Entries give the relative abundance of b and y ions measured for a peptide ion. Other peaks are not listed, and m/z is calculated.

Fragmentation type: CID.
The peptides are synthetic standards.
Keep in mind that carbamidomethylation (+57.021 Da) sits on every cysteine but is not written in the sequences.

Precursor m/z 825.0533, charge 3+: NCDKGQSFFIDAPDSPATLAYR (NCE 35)
275.0808; 1 (b(2))
338.1823; 5 (y(2))
390.1078; 2 (b(3))
396.2242; 1 (y(7)^2)
409.2194; 9 (y(3))
439.7402; 1 (y(8)^2)
469.1953; 1 (b(8)^2)
518.2028; 2 (b(4))
522.3035; 5 (y(4))
542.7295; 6 (b(9)^2)
545.7800; 47 (y(10)^2)
575.2242; 2 (b(5))
581.2986; 11 (y(11)^2)
599.2715; 10 (b(10)^2)
623.3511; 7 (y(5))
638.8120; 5 (y(12)^2)
656.7850; 21 (b(11)^2)
692.3035; 46 (b(12)^2)
694.3882; 3 (y(6))
695.3541; 8 (y(13)^2)
703.2828; 5 (b(6))
740.8299; 3 (b(13)^2)
768.8883; 10 (y(14)^2)
790.3148; 4 (b(7))
791.4410; 23 (y(7))
798.3434; 9 (b(14)^2)
841.8594; 4 (b(15)^2)
842.4225; 1 (y(15)^2)
878.4730; 10 (y(8))
890.3858; 3 (b(16)^2)
925.9044; 3 (b(17)^2)
937.3832; 7 (b(8))
976.4282; 4 (b(18)^2)
978.4785; 9 (y(18)^2)
993.5000; 5 (y(9))
1032.9702; 4 (b(19)^2)
1068.4888; 8 (b(20)^2)
1084.4517; 8 (b(9))
1090.5527; 100 (y(10))
1100.0394; 4 (y(20)^2)
1150.0204; 2 (b(21)^2)
1161.5898; 9 (y(11))
1197.5358; 6 (b(10))
1276.6168; 16 (y(12))
1312.5626; 5 (b(11))
1383.5997; 20 (b(12))
1389.7009; 2 (y(13))

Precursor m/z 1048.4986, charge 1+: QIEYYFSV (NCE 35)
352.1867; 2 (y(3))
371.1925; 3 (b(3))
515.2500; 7 (y(4))
534.2559; 17 (b(4))
678.3134; 15 (y(5))
697.3192; 48 (b(5))
807.3560; 15 (y(6))
844.3876; 100 (b(6))
920.4400; 5 (y(7))
931.4196; 69 (b(7))

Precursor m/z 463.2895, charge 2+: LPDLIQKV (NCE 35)
211.1441; 8 (b(2))
244.1656; 1 (y(4)^2)
246.1812; 6 (y(2))
326.1711; 7 (b(3))
358.2211; 2 (y(6)^2)
374.2398; 10 (y(3))
404.7500; 17 (b(7)^2)
406.7475; 100 (y(7)^2)
439.2551; 9 (b(4))
487.3239; 9 (y(4))
552.3392; 14 (b(5))
600.4079; 6 (y(5))
680.3978; 14 (b(6))
715.4349; 22 (y(6))
808.4927; 8 (b(7))
812.4876; 16 (y(7))

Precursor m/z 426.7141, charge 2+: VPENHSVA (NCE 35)
189.1234; 3 (y(2))
197.1284; 4 (b(2))
276.1554; 1 (y(3))
326.1711; 1 (b(3))
332.6561; 19 (b(6)^2)
377.1799; 100 (y(7)^2)
382.1903; 69 (b(7)^2)
413.2143; 3 (y(4))
527.2573; 3 (y(5))
577.2729; 6 (b(5))
656.2998; 9 (y(6))
664.3049; 11 (b(6))
753.3526; 13 (y(7))
763.3734; 3 (b(7))

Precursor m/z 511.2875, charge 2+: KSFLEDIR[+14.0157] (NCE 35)
189.1346; 5 (y(1))
216.1343; 1 (b(2))
302.2187; 100 (y(2))
303.1683; 8 (b(5)^2)
417.2456; 2 (y(3))
476.2867; 3 (b(4))
546.2882; 4 (y(4))
605.3293; 2 (b(5))
659.3723; 5 (y(5))
720.3563; 94 (b(6))
806.4407; 11 (y(6))
833.4404; 2 (b(7))
893.4727; 28 (y(7))